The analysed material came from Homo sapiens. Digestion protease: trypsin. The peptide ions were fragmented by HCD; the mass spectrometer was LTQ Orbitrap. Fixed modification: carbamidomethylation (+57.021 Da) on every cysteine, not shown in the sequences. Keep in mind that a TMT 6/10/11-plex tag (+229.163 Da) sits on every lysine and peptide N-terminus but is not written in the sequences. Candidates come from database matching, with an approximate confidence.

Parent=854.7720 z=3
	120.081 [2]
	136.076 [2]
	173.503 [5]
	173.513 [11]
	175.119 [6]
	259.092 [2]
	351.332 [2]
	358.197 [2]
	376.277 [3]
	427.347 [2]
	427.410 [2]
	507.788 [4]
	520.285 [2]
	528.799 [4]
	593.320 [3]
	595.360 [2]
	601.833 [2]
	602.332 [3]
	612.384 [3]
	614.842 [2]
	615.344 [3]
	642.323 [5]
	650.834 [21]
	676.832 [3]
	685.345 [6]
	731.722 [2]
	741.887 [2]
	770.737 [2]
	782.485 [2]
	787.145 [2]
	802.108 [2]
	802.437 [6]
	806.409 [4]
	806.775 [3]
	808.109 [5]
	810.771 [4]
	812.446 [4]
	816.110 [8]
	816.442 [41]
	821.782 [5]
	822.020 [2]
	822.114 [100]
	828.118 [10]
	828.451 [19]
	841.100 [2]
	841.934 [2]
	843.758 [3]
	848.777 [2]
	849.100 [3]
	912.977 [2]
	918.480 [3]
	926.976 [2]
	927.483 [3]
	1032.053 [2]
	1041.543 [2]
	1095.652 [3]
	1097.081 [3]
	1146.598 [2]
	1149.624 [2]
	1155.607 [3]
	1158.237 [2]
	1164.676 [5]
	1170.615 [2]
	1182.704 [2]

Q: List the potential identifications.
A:
1. GWRPSSREDS[+79.9663]LEAGLPLQVR: confident

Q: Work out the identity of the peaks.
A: y1 (175.119), b7-NH3 2+ (520.285), b7 2+ (528.799), b8 2+ (593.320), y5-NH3 (595.360), y5 (612.384), b9-NH3 2+ (642.323), b9 2+ (650.834), b10-H3PO4 2+ (685.345), b11-H3PO4 2+ (741.887), y7 (782.485), b12-H3PO4 2+ (806.409), p-H3PO4 3+ (822.114), b13-H3PO4 2+ (841.934), p-H2O 3+ (848.777), p-NH3 3+ (849.100), y17-H3PO4 2+ (918.480), b15-H3PO4 2+ (926.976), b15-H3PO4 2+ iso1 (927.483), b17-H3PO4 2+ (1032.053), y10 (1095.652), y11-H3PO4 (1164.676)